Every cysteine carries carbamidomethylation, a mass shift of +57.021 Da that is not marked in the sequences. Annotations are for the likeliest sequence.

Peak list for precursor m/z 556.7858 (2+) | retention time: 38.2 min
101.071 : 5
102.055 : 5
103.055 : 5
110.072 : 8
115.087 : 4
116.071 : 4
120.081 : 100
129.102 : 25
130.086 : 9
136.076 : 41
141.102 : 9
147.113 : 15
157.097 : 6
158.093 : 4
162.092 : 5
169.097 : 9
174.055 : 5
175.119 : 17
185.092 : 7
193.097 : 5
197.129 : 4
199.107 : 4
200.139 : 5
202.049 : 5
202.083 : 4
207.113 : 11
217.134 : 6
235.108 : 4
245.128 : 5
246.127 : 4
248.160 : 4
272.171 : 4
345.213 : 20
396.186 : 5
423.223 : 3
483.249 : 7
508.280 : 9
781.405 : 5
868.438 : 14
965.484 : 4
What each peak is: 120.081: immonium F, 129.102: y1-H2O, 130.086: y1-NH3, 136.076: immonium Y, 147.113: y1, 157.097: internal-PS-CO, 185.092: internal-PS, 199.107: internal-PT, 217.134: a2, 245.128: b2, 248.160: y2, 345.213: y3, 483.249: y9++, 508.280: y4, 781.405: y7, 868.438: y8, 965.484: y9
Top hit: FPSSSVYPTK
Estimated probability: 0.99
PTMs: none | Formula: C52H77N11O16 | Theoretical neutral mass: 1111.5550 Da | Mass error: +1.9 ppm | Backbone bonds with an ion: 7 of 9 | Neutral mass: 1111.557 Da | Residues whose order the peaks leave open: S4-V6

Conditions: Sample source (organism): Homo sapiens. The experiment used HCD for fragmentation.